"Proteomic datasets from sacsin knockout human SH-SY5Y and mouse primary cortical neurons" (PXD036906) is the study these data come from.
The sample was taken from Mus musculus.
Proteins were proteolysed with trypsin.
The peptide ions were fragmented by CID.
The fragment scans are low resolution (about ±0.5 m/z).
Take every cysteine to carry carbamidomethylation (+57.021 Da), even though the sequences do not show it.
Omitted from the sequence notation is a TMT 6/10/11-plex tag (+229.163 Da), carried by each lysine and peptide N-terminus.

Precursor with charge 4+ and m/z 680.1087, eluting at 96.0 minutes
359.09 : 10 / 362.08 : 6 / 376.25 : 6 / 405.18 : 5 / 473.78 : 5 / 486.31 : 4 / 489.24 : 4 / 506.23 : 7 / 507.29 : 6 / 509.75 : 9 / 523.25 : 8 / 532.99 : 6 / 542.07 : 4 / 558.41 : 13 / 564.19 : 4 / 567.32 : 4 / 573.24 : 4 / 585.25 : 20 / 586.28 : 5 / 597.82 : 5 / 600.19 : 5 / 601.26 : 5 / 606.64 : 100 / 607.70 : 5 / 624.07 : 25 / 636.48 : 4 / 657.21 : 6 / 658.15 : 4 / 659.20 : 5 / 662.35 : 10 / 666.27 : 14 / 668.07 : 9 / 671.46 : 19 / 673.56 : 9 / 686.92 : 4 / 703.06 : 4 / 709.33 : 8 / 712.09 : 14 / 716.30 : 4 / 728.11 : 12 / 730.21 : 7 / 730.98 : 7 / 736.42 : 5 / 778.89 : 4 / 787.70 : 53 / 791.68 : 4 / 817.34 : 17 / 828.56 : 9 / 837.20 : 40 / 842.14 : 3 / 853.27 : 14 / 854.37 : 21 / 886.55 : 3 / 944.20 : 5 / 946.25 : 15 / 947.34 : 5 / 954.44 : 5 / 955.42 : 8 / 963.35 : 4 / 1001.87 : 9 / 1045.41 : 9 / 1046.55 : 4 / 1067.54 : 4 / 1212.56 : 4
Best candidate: AQGVMDDVVNNVIDHIRPGPWR - almost certain
PTMs: only the fixed ones
Precursor error: -0.5 ppm
Cleavages seen: 10 of 21
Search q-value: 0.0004
Stretches of unproven order: A1-G3, I13-D14, H15-R22
Fragment ions:
359.09 : 10 "none" / 362.08 : 6 "none" / 376.25 : 6 "none" / 405.18 : 5 "none" / 473.78 : 5 "none" / 486.31 : 4 "b3" / 489.24 : 4 "none" / 506.23 : 7 "none" / 507.29 : 6 "none" / 509.75 : 9 "y8(2+)" / 523.25 : 8 "b8(2+)" / 532.99 : 6 "none" / 542.07 : 4 "none" / 558.41 : 13 "none" / 564.19 : 4 "none" / 567.32 : 4 "none" / 573.24 : 4 "none" / 585.25 : 20 "b4" / 586.28 : 5 "b4 13C" / 597.82 : 5 "none" / 600.19 : 5 "none" / 601.26 : 5 "none" / 606.64 : 100 "none" / 607.70 : 5 "none" / 624.07 : 25 "none" / 636.48 : 4 "none" / 657.21 : 6 "none" / 658.15 : 4 "none" / 659.20 : 5 "none" / 662.35 : 10 "none" / 666.27 : 14 "none" / 668.07 : 9 "y17(3+)" / 671.46 : 19 "none" / 673.56 : 9 "y11(2+)" / 686.92 : 4 "b11(2+)" / 703.06 : 4 "none" / 709.33 : 8 "none" / 712.09 : 14 "none" / 716.30 : 4 "b5" / 728.11 : 12 "none" / 730.21 : 7 "none" / 730.98 : 7 "none" / 736.42 : 5 "b12(2+)" / 778.89 : 4 "none" / 787.70 : 53 "y13(2+)" / 791.68 : 4 "none" / 817.34 : 17 "none" / 828.56 : 9 "none" / 837.20 : 40 "y14(2+)" / 842.14 : 3 "none" / 853.27 : 14 "none" / 854.37 : 21 "none" / 886.55 : 3 "y15(2+)" / 944.20 : 5 "y16(2+)" / 946.25 : 15 "b7" / 947.34 : 5 "b7 13C" / 954.44 : 5 "none" / 955.42 : 8 "none" / 963.35 : 4 "none" / 1001.87 : 9 "y17(2+)" / 1045.41 : 9 "b8" / 1046.55 : 4 "b8 13C" / 1067.54 : 4 "none" / 1212.56 : 4 "none"